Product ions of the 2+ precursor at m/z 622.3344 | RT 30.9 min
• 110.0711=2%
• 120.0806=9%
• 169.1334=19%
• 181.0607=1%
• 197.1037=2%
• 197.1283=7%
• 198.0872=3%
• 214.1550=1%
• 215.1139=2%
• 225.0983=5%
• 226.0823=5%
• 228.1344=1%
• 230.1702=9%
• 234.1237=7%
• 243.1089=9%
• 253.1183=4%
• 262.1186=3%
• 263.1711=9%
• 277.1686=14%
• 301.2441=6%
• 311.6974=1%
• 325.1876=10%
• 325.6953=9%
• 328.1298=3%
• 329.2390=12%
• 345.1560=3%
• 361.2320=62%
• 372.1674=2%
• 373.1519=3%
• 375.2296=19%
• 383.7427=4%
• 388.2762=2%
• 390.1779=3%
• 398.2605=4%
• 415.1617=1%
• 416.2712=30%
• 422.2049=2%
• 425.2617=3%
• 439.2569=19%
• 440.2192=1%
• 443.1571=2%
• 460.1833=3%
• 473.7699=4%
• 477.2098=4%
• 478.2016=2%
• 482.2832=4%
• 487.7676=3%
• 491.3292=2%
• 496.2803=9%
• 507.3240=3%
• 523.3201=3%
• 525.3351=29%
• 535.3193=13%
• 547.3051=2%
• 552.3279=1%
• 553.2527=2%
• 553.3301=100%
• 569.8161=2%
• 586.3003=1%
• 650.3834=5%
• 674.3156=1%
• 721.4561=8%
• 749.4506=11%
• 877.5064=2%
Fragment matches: y2 at 253.1183 | b1 at 329.2390 | b2 at 416.2712 | b3 at 553.3301 | b4 at 650.3834 | b4++ at 325.6953 | b5 at 749.4506 | b5++ at 375.2296 | b6 at 877.5064 | b6++ at 439.2569 | b7++ at 496.2803 | b8++ at 569.8161 | y4-H2O at 477.2098 | y6-NH3 at 674.3156 | b2-H2O at 398.2605 | b3-H2O at 535.3193 | b7-NH3++ at 487.7676 | a1 at 301.2441 | a2 at 388.2762 | a3 at 525.3351 | a5 at 721.4561 | internal PV-CO at 169.1334 | internal SH-CO at 197.1037 | internal PV at 197.1283 | internal QN-CO at 215.1139 | internal SH at 225.0983 | internal VQ at 228.1344 | internal NF-CO at 234.1237 | internal QN at 243.1089 | internal NF at 262.1186 | internal PVQ at 325.1876 | internal QNF at 390.1779 | internal PVQNF at 586.3003 | immonium H at 110.0711 | immonium F at 120.0806 | cleaved tag at 230.1702
Potential peptides:
1. (+229.16)-VSHPVQNFS 0.99
Calculated monoisotopic mass: 1242.6560 Da | Error: -1.4 ppm | Explained intensity: 72% | Bonds covered: 8 of 8 | Precursor neutral mass: 1242.654 Da | Order not shown by the fragments: none

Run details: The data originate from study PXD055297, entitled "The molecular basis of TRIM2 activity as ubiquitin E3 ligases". The study's record names Homo sapiens and Mus musculus. The study identifies ubiquitination substrates of the E3 ligase TRIM2 with ubiquitin-specific proximity labelling and TMT proteomics in transfected HEK293-T cells, maps TMEM106B ubiquitination sites and interactors, and profiles the full proteome of wild type versus TRIM2/TRIM3 double knockout mouse stem cell-derived neurons. Protease for the digest: trypsin. Tandem mass spectra were obtained by HCD.